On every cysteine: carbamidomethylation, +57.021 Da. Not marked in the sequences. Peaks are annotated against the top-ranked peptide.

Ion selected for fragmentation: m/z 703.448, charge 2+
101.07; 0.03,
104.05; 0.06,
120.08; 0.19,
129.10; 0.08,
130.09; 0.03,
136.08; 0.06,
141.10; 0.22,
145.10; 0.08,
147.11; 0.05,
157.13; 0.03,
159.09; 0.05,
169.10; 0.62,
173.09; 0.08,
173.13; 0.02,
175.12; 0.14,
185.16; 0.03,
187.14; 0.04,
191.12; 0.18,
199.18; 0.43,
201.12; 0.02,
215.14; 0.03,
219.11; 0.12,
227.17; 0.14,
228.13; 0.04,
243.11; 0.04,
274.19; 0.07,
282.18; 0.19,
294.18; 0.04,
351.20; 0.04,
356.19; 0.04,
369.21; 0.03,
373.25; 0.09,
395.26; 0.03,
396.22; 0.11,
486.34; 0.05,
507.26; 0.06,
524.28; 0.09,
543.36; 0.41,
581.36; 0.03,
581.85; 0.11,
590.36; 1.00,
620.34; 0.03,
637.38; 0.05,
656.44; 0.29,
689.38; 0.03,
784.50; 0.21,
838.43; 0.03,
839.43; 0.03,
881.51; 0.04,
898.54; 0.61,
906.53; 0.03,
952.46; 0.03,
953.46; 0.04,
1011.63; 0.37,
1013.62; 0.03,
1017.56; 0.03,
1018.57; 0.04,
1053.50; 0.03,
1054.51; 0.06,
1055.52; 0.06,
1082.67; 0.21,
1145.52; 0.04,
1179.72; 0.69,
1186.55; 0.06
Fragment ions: y1 +R at 175.12 | y2 +V at 274.19 | y3 +V at 373.25 | y4 +L at 486.34 | y5 +G at 543.36 | y6 +L at 656.44 | y7 +Q at 784.50 | y8 +N at 898.54 | y9 +I at 1011.63 | y10 +A at 1082.67 | y11 +P at 1179.72 | y11++ at 590.36 | b2 +II at 227.17 | b4 +PA at 395.26 | y8-NH3 at 881.51 | y11-NH3++ at 581.85 | a2 at 199.18 | internal PA-CO at 141.10 | internal PA at 169.10 | internal IN at 228.13 | internal NQ at 243.11 | internal IPA at 282.18 | internal INQ at 356.19 | internal PAIN at 396.22 | internal PAINQ at 524.28 | immonium Q at 101.07
Peptide matches:
1. IIPAINQLGLVVR | high, 99%
Mods: none | Bonds covered: 11 of 12 | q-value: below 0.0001 | Protein match: Protein-arginine kinase (mcsB, A0ABM5M3K4) | Protein positions: 195-207 | Precursor neutral mass: 1404.881 Da

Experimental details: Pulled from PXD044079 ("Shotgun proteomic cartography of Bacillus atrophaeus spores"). The specimen is from Bacillus atrophaeus ATCC 9372. Recorded for this sample: strain: ATCC 9372; material: spores; extract: SDS-PAGE single band, trypsin digest. Proteolytic enzyme: trypsin. Data were collected on Q Exactive HF.